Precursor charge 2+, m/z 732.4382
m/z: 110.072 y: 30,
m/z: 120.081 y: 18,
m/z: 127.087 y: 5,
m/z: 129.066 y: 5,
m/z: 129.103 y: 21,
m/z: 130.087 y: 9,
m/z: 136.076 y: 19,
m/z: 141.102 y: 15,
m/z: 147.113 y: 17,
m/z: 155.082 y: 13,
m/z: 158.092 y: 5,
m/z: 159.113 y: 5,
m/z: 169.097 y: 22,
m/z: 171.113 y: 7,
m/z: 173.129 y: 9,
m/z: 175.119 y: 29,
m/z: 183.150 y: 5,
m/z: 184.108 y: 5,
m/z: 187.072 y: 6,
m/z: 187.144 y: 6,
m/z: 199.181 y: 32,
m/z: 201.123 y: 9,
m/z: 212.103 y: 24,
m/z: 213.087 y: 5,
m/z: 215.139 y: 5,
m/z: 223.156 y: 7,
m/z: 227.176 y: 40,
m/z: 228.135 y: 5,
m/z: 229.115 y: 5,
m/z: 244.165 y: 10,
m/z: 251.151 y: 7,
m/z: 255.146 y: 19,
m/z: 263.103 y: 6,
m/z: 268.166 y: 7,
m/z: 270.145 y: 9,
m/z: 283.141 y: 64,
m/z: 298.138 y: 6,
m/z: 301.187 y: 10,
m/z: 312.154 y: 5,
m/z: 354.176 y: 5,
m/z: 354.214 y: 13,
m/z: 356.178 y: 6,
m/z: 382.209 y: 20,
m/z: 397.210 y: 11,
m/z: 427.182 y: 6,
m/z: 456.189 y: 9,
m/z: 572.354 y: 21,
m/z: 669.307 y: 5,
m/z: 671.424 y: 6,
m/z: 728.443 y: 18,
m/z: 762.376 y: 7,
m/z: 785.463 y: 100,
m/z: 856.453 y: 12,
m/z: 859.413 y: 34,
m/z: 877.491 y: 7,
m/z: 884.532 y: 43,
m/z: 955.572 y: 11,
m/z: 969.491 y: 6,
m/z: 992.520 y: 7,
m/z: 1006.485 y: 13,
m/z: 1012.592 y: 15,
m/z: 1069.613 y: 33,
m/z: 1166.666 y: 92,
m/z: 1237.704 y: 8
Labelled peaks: y1 at 175.12 | y6 at 572.35 | y7 at 671.42 | y8 at 728.44 | y9 at 785.46 | y10 at 884.53 | y11 at 955.57 | y12 at 1012.59 | y13 at 1069.61 | y14 at 1166.67 | y15 at 1237.70 | b2 at 227.18 | y1-NH3 at 158.09 | a2 at 199.18 | int. PG-CO at 127.09 | int. GA at 129.07 | int. AP-CO at 141.10 | int. PG at 155.08 | int. AP at 169.10 | int. AV at 171.11 | int. PGG at 212.10 | int. GAV at 228.14 | int. APGG at 283.14 | int. PGGAV at 382.21
Candidate: LLAPGGAVGGVGGVALR (prob. 99%)
Explained intensity: 61%
Bonds covered: 11 of 16
Precursor neutral mass: 1462.862 Da
Order taken from the database: G12-L16

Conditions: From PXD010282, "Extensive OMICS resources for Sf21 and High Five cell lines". Organisms in this study: Spodoptera frugiperda and Trichoplusia ni. Sample details: strain: Sf21; material: cells; extract: tryptic peptides, high pH reversed-phase prefractionated; method: MaxQuant Andromeda peak list, HCD FTMS. Cleaved with trypsin. These are deconvoluted peaks, so an ion of higher charge, the precursor included, can appear at its 1+ m/z.